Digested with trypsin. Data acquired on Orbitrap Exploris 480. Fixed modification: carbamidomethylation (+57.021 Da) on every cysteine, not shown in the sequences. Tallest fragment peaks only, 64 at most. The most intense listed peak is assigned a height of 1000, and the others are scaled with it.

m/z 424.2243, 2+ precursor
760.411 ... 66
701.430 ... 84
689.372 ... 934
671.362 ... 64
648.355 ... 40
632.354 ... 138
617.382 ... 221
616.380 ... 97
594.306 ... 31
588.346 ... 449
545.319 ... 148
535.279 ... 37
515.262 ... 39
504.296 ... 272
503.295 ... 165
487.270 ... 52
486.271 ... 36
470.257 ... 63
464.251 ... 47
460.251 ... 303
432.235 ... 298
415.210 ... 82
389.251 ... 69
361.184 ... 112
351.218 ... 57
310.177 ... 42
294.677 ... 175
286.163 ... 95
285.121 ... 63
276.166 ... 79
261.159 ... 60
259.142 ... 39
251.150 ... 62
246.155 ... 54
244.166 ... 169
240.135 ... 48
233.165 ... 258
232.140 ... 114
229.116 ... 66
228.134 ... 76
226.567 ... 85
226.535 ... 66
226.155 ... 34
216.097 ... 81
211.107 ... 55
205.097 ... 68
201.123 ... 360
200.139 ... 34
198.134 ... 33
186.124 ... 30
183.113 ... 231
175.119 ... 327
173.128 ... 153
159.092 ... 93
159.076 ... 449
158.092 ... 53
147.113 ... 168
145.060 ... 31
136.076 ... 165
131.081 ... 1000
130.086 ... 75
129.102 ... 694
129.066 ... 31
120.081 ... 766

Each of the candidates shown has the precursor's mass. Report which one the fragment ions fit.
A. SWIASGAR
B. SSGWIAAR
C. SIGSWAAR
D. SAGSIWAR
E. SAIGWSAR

The answer is D. Matched b and y ions stand at 3 for A, 3 for B, 4 for C, 9 for D and 6 for E.

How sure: 99%
Annotated peaks: 131.081 = a_2, 689.372 = y_6, 159.076 = b_2, 175.119 = y_1, 432.235 = y_3, 545.319 = y_4, 632.354 = y_5, 159.092 = imm W, 415.210 = y_3-NH3, 216.097 = b_3, 760.411 = y_7, 671.362 = y_6-H2O, 285.121 = b_4-H2O, 246.155 = y_2, 158.092 = y_1-NH3